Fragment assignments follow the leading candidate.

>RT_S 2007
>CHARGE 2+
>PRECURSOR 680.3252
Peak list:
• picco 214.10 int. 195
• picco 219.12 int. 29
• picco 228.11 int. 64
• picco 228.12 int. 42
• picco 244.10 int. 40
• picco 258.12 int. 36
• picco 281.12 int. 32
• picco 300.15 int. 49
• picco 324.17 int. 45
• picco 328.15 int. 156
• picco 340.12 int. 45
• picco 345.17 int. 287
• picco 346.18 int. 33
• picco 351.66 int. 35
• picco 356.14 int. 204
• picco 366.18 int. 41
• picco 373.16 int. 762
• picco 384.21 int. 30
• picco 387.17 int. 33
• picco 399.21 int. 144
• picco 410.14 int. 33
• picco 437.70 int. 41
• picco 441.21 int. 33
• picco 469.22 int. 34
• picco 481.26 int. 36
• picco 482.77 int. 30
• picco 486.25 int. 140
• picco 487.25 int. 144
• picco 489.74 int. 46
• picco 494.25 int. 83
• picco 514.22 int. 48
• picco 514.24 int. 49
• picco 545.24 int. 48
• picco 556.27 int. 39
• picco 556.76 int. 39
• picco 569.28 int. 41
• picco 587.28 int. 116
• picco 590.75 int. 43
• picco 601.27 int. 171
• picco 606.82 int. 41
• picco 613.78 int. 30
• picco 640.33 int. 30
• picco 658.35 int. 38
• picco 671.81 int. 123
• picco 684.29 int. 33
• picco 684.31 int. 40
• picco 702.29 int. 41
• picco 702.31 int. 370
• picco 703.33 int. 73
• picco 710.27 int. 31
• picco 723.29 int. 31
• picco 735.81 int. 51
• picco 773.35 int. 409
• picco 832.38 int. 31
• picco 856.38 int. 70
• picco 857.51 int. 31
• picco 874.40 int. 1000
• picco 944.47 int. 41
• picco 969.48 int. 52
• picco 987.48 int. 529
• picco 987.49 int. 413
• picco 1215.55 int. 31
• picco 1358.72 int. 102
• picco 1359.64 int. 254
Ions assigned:
y8	874.40
b2	373.16
y9	987.49
y7	773.35
y6	702.31
a2	345.17
prec	1359.64
y5	601.27
y3	399.21
b3	486.25
prec-NH3++	671.81
y10++	587.28
y9++	494.25
y8-H2O	856.38
y9-H2O	969.48
y4	514.24
int. DSH	340.12
y8++	437.70
b4-H2O	569.28
y6-H2O	684.31
y6++	351.66
b5-H2O	640.33
Assignment: WWITATSDSHR
Match confidence: very high
PTMs: none | Error: -0.7 ppm | Bond coverage: 8 of 10 | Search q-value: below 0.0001 | Taxon: Caulobacter vibrioides | Order not fixed by the main ion series: S9-R11

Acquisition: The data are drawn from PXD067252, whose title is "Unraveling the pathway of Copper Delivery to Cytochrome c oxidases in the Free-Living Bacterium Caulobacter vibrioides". The sample originates from Caulobacter vibrioides NA1000. The study examines how Caulobacter vibrioides delivers copper to its aa3-type and cbb3-type cytochrome c oxidases, including the roles of the FixI ATPase, the PccA chaperone, CtaG and the outer membrane receptor TccA. Label-free proteomics compared whole-cell proteomes of wild type and Cu-trafficking or oxidase mutants, and of cells grown aerobically or microaerobically in PYE medium. Digestion of the proteins employed trypsin. MS/MS acquired on timsTOF Pro.